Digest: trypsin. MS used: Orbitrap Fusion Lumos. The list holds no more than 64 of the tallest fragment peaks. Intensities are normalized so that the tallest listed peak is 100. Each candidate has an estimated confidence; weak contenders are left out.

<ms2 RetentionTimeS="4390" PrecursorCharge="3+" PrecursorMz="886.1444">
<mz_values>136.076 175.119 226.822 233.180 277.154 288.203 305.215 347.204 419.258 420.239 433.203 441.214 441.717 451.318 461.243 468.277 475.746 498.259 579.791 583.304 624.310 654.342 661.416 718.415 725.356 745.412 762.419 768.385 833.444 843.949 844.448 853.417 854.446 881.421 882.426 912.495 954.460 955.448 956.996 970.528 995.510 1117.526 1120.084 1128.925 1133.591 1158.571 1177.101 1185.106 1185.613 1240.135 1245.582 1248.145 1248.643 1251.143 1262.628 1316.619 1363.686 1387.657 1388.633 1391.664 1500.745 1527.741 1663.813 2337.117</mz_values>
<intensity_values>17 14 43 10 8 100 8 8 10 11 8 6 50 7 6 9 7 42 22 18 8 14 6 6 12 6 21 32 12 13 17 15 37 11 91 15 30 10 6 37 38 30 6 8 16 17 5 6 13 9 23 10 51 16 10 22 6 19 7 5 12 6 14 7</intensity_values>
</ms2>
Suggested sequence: (+304.21)-NWIDK(+304.21)EEYPQSAAIDLR (confident)
PTMs: a TMTpro tag on the N-terminus and a TMTpro tag on K5; Precursor error: -1.5 ppm; Matched intensity: 29%; Backbone bonds with an ion: 10 of 16; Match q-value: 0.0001; Order taken from the database: W2-I3, P9-Q10, S11-D15
Peaks accounted for: 136.076 is imm(Y) | 175.119 is y1 | 288.203 is y2 | 305.215 is intact tag | 419.258 is b1 | 661.416 is int IDK(+304.21) | 718.415 is b3 | 745.412 is y7 | 762.419 is b7^2+ | 833.444 is b4 | 843.949 is b8^2+ | 844.448 is b8^2+ iso1 | 912.495 is y13^2+ | 970.528 is y9 | 1133.591 is y10 | 1185.106 is b15^2+ | 1185.613 is b15^2+ iso1 | 1262.628 is y11 | 1391.664 is y12
Looks chimeric with: (+304.21)-YDANNIYLAAQYTQTYNATR (3+), giving 347.204 is y3 | 461.243 is y4 | 583.304 is b2 | 624.310 is y5 | 654.342 is b3 | 725.356 is y6 | 768.385 is b4 | 853.417 is y7 | 882.426 is b5 | 954.460 is y8 | 995.510 is b6 | 1117.526 is y9 | 1158.571 is b7 | 1245.582 is y10 | 1316.619 is y11 | 1387.657 is y12 | 1500.745 is y13